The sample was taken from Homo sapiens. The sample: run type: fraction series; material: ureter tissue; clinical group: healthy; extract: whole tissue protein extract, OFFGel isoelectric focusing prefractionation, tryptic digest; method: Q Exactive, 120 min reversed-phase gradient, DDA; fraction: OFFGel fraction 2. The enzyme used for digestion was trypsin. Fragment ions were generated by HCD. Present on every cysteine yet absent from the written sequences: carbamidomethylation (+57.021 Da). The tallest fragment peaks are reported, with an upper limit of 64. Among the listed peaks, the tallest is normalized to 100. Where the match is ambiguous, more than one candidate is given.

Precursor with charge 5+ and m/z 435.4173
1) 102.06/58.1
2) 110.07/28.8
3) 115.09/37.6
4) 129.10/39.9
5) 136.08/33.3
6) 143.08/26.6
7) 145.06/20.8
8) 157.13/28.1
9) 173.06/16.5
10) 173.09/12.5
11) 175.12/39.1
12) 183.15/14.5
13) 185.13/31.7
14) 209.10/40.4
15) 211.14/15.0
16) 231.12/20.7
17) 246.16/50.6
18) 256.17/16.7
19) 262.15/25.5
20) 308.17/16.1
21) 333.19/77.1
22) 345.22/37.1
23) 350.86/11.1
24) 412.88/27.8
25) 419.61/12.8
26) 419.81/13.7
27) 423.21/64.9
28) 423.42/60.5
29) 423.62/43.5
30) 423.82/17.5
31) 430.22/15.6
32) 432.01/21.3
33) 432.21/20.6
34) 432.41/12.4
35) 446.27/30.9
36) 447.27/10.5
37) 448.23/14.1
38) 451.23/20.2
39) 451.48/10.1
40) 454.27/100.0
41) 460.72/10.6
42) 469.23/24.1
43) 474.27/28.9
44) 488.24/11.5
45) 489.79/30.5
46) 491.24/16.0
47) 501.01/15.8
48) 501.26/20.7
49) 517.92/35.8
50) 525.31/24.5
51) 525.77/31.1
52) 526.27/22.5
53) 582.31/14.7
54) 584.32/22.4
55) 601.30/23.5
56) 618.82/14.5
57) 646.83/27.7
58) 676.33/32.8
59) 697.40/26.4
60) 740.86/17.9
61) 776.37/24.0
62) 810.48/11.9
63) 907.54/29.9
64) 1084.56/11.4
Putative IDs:
1) [+43.0058]-EAKHIAEDADRKYEEVAR: 0.99
Molecular formula: C91H145N29O33; Error: -2.7 ppm; Share of listed intensity explained: 36%; From protein: Tropomyosin alpha-1 chain (TPM1, P09493); Measured neutral mass: 2172.050 Da
Assignments:
| m/z | ion |
|---|---|
| 175.12 | y1 +R |
| 246.16 | y2 +A |
| 345.22 | y3 +V |
| 474.27 | y4 +E |
| 350.86 | y8^3 |
| 618.82 | y10^2 +AD |
| 412.88 | y10^3 |
| 676.33 | y11^2 +D |
| 451.23 | y11^3 |
| 740.86 | y12^2 +E |
| 776.37 | y13^2 +A |
| 517.92 | y13^3 |
| 601.30 | y15^3 +HI |
| 173.06 | b1 +[+43.0058]-E |
| 469.23 | b8^2 |
| 491.24 | b4-H2O |
| 145.06 | a1 |
| 432.01 | precursor-NH3^5 |
| 102.06 | E immonium |
| 110.07 | H immonium |
| 136.08 | Y immonium |
| 432.21 | precursor-NH3^5+i |
| 432.41 | precursor-NH3^5+2i |